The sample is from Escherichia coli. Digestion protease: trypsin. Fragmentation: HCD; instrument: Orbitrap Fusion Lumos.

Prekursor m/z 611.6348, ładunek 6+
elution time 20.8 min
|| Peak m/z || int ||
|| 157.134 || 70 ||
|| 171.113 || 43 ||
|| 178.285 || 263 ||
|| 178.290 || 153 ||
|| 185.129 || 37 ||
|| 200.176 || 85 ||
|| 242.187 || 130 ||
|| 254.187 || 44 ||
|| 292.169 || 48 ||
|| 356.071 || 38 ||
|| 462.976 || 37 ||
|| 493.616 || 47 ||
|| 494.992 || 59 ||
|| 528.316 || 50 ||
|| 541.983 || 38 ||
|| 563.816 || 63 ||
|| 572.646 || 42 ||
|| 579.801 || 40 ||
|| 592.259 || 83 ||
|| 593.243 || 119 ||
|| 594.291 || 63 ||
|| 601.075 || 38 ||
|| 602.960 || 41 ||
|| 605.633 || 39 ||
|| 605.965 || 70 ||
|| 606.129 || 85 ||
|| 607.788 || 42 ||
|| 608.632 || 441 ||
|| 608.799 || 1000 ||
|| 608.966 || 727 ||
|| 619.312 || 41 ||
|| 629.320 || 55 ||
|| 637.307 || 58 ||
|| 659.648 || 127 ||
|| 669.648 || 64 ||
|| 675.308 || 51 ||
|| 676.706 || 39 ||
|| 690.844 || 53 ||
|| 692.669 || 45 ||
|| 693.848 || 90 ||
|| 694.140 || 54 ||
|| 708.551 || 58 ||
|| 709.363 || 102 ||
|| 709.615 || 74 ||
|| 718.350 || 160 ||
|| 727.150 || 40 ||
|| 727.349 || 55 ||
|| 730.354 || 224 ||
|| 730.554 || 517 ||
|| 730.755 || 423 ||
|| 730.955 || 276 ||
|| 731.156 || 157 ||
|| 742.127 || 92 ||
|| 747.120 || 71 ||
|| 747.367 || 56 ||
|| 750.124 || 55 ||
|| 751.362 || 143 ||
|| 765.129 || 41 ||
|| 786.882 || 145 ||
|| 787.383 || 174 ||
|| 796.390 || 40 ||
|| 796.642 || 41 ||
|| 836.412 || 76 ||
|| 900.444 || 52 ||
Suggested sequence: QAFHDASFMLRPAHQQQVADILRDPEASENDK - 60%
Precursor neutral mass: 3663.765 Da
Fragment matches:
608.799,precursor-NH3⁶⁺
608.966,precursor-NH3⁶⁺ isotope
608.632,precursor-H2O⁶⁺
787.383,y14²⁺ isotope
786.882,y14²⁺
751.362,y13²⁺
693.848,y12²⁺
592.259,y5
836.412,y15²⁺
637.307,y11²⁺
900.444,y16²⁺
796.390,b14-H2O²⁺